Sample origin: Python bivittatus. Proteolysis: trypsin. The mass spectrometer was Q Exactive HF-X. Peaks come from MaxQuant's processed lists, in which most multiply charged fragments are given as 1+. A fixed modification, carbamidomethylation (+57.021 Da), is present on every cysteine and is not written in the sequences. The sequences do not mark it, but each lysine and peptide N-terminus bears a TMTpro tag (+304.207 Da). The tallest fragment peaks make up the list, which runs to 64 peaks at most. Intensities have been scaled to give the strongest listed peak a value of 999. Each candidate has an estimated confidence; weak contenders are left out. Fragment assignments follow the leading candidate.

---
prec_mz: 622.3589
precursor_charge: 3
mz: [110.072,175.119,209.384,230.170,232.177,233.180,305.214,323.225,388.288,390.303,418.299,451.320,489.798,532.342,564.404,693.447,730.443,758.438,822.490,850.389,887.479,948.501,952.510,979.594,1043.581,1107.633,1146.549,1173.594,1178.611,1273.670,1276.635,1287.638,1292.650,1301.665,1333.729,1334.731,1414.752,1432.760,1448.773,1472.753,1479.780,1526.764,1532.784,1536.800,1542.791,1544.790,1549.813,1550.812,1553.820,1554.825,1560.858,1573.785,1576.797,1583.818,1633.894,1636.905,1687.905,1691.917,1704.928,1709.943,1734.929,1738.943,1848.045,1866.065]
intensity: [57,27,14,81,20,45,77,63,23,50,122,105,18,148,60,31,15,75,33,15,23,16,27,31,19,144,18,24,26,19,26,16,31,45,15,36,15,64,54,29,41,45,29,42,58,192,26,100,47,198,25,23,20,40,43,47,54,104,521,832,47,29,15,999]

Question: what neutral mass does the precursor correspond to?
M = (m/z − 1.00728) × 3 = 1864.055 Da.

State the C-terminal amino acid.
Lysine, written K.

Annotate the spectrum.
305.214: whole tag, 390.303: a1, 418.299: b1, 451.320: y1, 489.798: y5++, 532.342: b2, 564.404: y2, 693.447: y3, 730.443: a4, 758.438: b4, 822.490: y4, 887.479: b5, 1043.581: b6, 1107.633: y6, 1273.670: a8, 1301.665: b8, 1333.729: y8, 1414.752: b9

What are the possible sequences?
INPEEREELK (almost certain, 99%)